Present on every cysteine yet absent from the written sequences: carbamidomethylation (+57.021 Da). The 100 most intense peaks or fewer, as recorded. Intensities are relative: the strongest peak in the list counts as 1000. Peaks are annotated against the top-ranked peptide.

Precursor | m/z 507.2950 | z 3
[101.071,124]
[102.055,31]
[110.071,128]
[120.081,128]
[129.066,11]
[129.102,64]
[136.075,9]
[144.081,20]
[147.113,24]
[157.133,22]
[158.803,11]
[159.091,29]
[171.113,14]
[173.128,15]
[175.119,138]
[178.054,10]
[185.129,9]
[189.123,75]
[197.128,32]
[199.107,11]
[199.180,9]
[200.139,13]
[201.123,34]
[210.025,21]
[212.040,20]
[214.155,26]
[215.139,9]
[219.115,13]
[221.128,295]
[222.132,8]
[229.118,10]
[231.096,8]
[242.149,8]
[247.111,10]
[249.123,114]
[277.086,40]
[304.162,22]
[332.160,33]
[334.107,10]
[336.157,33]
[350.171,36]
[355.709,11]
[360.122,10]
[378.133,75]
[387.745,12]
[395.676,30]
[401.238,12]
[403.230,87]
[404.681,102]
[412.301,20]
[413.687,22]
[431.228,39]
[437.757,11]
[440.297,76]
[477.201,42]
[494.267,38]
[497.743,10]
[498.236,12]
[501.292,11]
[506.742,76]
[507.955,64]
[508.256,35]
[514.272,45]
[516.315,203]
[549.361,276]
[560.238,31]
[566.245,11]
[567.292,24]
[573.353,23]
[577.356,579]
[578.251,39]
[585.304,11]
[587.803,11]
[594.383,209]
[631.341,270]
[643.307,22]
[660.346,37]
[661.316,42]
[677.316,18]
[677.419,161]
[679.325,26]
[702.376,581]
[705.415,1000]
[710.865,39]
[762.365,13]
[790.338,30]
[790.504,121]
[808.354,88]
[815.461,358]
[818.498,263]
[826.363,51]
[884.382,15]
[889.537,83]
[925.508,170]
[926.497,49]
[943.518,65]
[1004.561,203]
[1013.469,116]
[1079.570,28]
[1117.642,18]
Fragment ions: {"705.415": "b6", "702.376": "y6", "577.356": "b5", "815.461": "y7", "549.361": "a5", "631.341": "y5", "818.498": "b7", "516.315": "y4", "1004.561": "b9", "925.508": "y8-H2O", "677.419": "a6", "175.119": "y1", "110.071": "imm(H)", "101.071": "imm(Q)", "790.504": "a7", "403.230": "y3", "889.537": "b8", "440.297": "b4", "943.518": "y8", "926.497": "y8-NH3", "494.267": "b9-NH3++", "201.123": "int(DL-CO)", "102.055": "imm(E)", "214.155": "int(QL-CO)", "157.133": "int(LA-CO)", "304.162": "y2", "412.301": "a4", "1117.642": "b10", "401.238": "b7-NH3++", "501.292": "parent-H2O+++", "229.118": "int(DL)", "185.129": "int(LA)", "242.149": "int(QL)"}
Candidates, best first:
1. GRLLHQLADLVER | 0.98
PTMs: none | Elemental formula: C66H114N22O19 | Theoretical neutral mass: 1518.8631 Da | Mass error: +0.1 ppm | Share of listed intensity explained: 67% | Bond coverage: 9 of 12 | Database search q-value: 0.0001 | Measured neutral mass: 1518.863 Da | Residues whose order the peaks leave open: G1-L4

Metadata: The specimen is from Homo sapiens. Conditions of this sample: strain: HCT116; material: cells; treatment: DSP crosslinking; extract: immunoprecipitation, on-bead tryptic digest. The protease used was trypsin. Acquired on Q Exactive Plus. Fragments with a clear isotope pattern were recalculated as singly charged ions.